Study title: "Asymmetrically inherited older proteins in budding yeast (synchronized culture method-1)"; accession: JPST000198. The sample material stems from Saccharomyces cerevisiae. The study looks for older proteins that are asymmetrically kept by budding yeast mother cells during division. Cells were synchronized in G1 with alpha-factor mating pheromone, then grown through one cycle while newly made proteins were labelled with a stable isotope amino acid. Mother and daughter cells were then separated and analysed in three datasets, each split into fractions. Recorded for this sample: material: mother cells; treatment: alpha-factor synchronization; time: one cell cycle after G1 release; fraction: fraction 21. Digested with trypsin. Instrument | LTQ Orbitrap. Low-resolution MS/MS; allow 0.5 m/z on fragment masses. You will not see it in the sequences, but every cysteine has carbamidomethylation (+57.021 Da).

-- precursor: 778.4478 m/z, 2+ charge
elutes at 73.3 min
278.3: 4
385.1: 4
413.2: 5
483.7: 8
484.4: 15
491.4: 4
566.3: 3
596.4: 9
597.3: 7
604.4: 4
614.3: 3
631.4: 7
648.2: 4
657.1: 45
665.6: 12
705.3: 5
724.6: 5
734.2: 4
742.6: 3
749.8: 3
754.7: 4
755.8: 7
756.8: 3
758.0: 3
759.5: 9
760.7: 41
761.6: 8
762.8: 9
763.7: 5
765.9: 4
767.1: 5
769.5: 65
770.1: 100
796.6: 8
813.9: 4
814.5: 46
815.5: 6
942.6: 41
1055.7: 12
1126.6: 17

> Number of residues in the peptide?
Residue count: 14.

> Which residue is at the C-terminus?
Residue: lysine (K).

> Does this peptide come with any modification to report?
No reportable modification.

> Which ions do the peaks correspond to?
[(769.5, "p-H2O++"), (814.5, "y7"), (657.1, "y12++"), (942.6, "y8"), (1126.6, "y10"), (484.4, "b5-NH3"), (1055.7, "y9"), (596.4, "b6-H2O"), (796.6, "y7-H2O"), (815.5, "y7 isotope"), (413.2, "b4-NH3"), (724.6, "b7-H2O"), (604.4, "y5"), (491.4, "y4"), (278.3, "y2"), (742.6, "b7"), (614.3, "b6")]

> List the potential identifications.
* QDSVAIKPIINVMK, firm, 99%